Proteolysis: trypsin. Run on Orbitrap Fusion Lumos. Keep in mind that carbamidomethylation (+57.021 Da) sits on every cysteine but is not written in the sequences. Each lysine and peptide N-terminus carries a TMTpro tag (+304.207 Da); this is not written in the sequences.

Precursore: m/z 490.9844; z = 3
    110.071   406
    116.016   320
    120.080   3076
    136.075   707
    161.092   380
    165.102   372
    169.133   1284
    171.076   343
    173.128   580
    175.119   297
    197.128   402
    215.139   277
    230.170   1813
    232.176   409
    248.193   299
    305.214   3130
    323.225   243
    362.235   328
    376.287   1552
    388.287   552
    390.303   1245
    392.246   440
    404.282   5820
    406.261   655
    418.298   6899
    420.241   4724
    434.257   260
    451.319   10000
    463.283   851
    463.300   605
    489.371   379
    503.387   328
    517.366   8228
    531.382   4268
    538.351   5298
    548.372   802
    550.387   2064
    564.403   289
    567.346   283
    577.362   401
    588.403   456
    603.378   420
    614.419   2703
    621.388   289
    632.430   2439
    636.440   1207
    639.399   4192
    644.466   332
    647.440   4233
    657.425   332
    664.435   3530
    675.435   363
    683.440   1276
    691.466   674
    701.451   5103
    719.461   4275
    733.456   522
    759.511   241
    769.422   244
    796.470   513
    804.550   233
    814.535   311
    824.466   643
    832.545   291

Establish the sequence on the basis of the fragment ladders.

Precursor (3+) at m/z 490.9844: neutral mass 1469.931 Da.

y series, read from the C-terminus, beginning at water plus a proton (19.018):
y1 451.319: +432.301 = K(+304.21)
y2 538.351: +87.032 = S
y3 639.399: +101.048 = T
Remaining mass between the last y ion and MH+: 831.54 = a gap, left open

The b ions, taken from the N-terminus, build up from a proton (1.007):
b1 418.298: +417.291 = L/I with the terminal +304.21
b2 531.382: +113.084 = L/I
b3 632.430: +101.048 = T
b4 719.461: +87.031 = S
b5 832.545: +113.084 = L/I
From the last b ion up to MH+ less water: 620.38 = a gap, left open

The spectrum is assigned to LLTSITSK, calculated mass 1469.931 Da. The masses do not tell L from I, so that choice is not read from the ladders.

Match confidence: confident, 99%
Assigned peaks: 197.128 internal LT-H2O, 215.139 internal LT, 305.214 tag ion, 390.303 a1, 418.298 b1, 451.319 y1, 503.387 a2, 531.382 b2, 538.351 y2, 614.419 b3-H2O, 621.388 y3-H2O, 632.430 b3, 639.399 y3, 691.466 a4, 701.451 b4-H2O, 719.461 b4, 804.550 a5, 814.535 b5-H2O, 832.545 b5